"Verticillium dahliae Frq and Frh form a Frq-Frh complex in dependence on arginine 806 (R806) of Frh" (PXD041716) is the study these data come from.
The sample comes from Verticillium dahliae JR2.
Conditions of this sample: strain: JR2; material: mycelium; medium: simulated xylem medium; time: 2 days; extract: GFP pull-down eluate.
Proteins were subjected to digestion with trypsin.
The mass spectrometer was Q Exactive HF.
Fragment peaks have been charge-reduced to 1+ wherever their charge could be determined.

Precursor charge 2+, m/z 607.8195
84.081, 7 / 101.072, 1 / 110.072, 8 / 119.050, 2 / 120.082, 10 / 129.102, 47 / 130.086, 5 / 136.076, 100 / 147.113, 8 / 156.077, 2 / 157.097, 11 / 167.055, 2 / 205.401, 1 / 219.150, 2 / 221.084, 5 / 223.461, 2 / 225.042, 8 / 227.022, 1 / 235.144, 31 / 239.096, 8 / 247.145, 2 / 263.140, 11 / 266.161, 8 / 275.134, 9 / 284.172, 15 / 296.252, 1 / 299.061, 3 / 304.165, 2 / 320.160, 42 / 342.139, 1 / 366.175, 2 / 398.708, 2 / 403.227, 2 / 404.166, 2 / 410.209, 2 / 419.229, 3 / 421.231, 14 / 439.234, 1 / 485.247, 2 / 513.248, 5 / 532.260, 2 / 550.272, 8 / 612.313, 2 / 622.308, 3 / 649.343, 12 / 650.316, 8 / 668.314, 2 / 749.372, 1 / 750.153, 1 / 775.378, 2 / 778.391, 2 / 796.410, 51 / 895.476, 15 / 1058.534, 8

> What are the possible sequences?
GVYVFVEHHK - 0.99

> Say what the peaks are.
ion	m/z
imm(Y)	136.076
y6	796.410
a2	129.102
b3	320.160
int. VY-CO	235.144
y7	895.476
y2	284.172
y3	421.231
y5	649.343
b2	157.097
int. VY	263.140
imm(F)	120.082
y4	550.272
imm(H)	110.072
y8	1058.534
y2-H2O	266.161
y1	147.113
imm(K-NH3)	84.081
y1-NH3	130.086
int. FVEH	513.248
b4	419.229
y6²⁺	398.708
y4-H2O	532.260
int. VF	247.145
int. EHH	404.166
int. VEH	366.175
int. VF-CO	219.150
int. YVF	410.209
y7-H2O²⁺	439.234

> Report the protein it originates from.
Gfo/Idh/MocA-like oxidoreductase N-terminal domain-containing protein (BJF96_g6071, A0A2J8C1F0), residues 156 to 165.

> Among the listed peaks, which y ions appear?
y1, y2, y3, y4, y5, y6, y7 and y8.

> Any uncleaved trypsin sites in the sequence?
It has none.

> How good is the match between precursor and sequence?
Calculated m/z: 607.8195; error: 0.0 ppm.